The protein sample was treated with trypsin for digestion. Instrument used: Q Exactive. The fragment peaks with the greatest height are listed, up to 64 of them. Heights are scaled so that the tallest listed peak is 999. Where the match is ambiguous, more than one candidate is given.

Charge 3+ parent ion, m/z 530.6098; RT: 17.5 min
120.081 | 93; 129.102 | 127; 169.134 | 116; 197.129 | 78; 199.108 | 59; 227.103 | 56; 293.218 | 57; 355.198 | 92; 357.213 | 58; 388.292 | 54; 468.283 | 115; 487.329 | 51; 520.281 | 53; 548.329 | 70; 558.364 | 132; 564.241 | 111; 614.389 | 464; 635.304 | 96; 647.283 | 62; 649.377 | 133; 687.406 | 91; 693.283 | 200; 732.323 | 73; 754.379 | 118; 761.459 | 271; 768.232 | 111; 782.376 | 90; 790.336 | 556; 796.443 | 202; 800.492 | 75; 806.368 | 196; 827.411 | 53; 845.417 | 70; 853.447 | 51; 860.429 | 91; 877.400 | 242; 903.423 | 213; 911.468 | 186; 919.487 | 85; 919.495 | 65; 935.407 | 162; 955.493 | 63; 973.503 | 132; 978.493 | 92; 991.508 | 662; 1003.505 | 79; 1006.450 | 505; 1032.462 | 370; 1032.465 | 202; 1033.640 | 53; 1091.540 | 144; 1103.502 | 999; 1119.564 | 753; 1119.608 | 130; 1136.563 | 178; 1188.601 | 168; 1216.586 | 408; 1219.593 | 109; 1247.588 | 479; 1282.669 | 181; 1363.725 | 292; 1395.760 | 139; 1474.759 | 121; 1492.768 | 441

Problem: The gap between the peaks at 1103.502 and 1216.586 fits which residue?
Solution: The residue matching the gap of 113.084 is leucine or isoleucine (L/I), residue mass 113.084.

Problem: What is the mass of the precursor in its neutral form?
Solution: 1588.808 Da = 3 × (m/z − 1.00728).

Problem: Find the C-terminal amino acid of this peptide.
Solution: K = lysine.

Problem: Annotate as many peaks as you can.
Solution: 487.33: y4, 558.36: y5, 687.41: y6, 800.49: y7, 1363.73: y11, 1492.77: y12, 227.10: b2, 790.34: b6, 903.42: b7, 1032.46: b8, 1103.50: b9, 1216.59: b10, 129.10: y1-H2O, 357.21: y3-NH3, 1474.76: y12-H2O, 199.11: a2, 564.24: int. YRED

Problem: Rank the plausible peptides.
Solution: PEYREDLEALQVK
Estimated confidence: high, 99%

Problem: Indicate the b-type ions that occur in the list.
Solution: b2, b6, b7, b8, b9 and b10.